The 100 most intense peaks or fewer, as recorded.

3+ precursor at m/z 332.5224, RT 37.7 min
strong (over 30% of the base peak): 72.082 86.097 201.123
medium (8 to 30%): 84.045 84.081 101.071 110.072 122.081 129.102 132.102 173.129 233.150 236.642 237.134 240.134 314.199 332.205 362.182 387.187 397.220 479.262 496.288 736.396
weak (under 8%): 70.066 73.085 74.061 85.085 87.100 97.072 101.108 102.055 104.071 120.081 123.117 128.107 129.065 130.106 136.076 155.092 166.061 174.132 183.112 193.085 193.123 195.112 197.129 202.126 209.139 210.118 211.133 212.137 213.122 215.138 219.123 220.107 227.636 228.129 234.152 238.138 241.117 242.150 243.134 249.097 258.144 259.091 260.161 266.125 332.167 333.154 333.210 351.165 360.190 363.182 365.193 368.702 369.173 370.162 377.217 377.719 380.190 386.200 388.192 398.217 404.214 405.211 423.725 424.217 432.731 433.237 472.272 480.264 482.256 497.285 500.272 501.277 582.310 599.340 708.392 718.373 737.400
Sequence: KEEIVHQL
Est. probability: 99%
Next best: n/a
Precursor error: +0.6 ppm; Share of listed intensity explained: 58%; Bonds covered: 6 of 7; Protein: Adenylate kinase isoenzyme 6 (AK6, Q9Y3D8); Neutral mass: 994.545 Da; Order not fixed by the main ion series: K1-E2
Assignments: [(132.102, "y1 +L"), (260.161, "y2 +Q"), (397.220, "y3 +H"), (496.288, "y4 +V"), (258.144, "b2 +KE"), (387.187, "b3 +E"), (500.272, "b4 +I"), (599.340, "b5 +V"), (736.396, "b6 +H"), (368.702, "b6^2+"), (432.731, "b7^2+ +Q"), (242.150, "y2-18"), (243.134, "y2-17"), (380.190, "y3-17"), (479.262, "y4-17"), (240.134, "b2-18"), (241.117, "b2-17"), (369.173, "b3-18"), (370.162, "b3-17"), (482.256, "b4-18"), (582.310, "b5-17"), (360.190, "b6-17^2+"), (423.725, "b7-18^2+"), (424.217, "b7-17^2+"), (101.108, "a1"), (209.139, "internal VH-28"), (237.134, "internal VH"), (259.091, "internal EE"), (266.125, "internal HQ"), (365.193, "internal VHQ"), (72.082, "V immonium"), (84.045, "E-18 immonium"), (84.081, "K-17 immonium"), (86.097, "L/I immonium"), (101.071, "Q immonium"), (102.055, "E immonium"), (110.072, "H immonium"), (73.085, "V immonium M+1"), (85.085, "K-17 immonium M+1"), (87.100, "L/I immonium M+1"), (238.138, "internal VH M+1"), (388.192, "b3 M+1"), (480.264, "y4-17 M+1"), (501.277, "b4 M+1"), (737.400, "b6 M+1")]

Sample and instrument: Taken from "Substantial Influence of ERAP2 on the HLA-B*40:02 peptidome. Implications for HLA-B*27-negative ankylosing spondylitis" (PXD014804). Source organism: Homo sapiens. Conditions of this sample: strain: HMy2.C1R transfected with HLA-B*40:02; material: B lymphoblastoid cells; extract: HLA class I-bound peptides (W6/32 immunoaffinity, acid elution). Measurement was carried out with no protease digestion. The fragmentation method was HCD, and the measurements were made on Q Exactive.